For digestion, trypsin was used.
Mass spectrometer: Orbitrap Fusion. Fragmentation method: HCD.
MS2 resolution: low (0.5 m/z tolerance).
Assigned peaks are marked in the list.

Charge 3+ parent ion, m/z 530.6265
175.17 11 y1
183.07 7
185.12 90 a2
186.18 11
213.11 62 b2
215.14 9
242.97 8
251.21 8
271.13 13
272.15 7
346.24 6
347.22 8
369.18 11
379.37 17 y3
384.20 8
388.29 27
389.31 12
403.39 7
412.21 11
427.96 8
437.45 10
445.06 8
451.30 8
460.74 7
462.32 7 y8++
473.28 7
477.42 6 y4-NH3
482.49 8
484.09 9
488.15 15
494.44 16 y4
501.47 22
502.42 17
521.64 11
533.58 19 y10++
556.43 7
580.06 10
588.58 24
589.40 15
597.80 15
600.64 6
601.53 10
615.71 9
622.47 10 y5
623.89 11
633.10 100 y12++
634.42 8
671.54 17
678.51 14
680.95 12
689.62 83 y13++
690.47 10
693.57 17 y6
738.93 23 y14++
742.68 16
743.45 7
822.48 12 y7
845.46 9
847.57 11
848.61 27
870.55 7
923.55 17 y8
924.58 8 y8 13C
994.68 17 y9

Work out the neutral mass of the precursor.
It is 1588.858 Da, since (m/z − 1.00728) × 3 gives that value.

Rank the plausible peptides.
LVIAQAATEAKDFGR [confident]